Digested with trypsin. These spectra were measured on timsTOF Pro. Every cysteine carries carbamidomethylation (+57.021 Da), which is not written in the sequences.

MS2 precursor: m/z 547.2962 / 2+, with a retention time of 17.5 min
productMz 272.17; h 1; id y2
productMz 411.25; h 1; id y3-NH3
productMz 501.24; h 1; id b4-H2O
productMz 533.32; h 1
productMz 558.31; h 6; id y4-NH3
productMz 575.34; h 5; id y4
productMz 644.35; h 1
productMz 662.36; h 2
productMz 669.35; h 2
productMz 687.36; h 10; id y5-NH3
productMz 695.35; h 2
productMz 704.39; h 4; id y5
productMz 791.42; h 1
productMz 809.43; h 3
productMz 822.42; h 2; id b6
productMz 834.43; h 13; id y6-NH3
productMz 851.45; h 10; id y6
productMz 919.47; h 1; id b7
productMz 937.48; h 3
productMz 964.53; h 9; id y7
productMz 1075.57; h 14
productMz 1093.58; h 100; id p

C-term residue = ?
Arginine (R)

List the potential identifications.
ELFEFRPR, 0.99